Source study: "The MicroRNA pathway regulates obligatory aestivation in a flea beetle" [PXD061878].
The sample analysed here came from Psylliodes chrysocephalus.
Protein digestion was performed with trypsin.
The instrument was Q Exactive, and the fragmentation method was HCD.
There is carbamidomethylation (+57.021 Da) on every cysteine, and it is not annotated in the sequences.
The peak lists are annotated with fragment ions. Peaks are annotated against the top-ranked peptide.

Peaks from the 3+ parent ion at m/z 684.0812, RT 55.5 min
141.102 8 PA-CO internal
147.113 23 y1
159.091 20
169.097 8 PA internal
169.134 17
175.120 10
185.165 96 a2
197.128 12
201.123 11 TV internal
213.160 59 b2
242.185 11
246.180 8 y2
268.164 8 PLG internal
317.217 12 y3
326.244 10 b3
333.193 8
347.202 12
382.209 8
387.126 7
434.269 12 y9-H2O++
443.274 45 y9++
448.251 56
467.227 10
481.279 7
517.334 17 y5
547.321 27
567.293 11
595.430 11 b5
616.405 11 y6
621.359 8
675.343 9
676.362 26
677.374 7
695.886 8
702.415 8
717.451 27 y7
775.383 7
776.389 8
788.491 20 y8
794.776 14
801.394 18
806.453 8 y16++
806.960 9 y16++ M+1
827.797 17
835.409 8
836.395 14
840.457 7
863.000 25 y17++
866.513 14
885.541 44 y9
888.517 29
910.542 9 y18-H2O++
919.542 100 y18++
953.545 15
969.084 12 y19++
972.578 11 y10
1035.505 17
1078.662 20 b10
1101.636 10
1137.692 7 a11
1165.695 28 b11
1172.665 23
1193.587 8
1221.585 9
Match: LVILRPLGSESPATVSIAVK, 99%
PTMs: none
Mass error: +1.0 ppm
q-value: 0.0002
Residues whose order the peaks leave open: P6-E10, S16-I17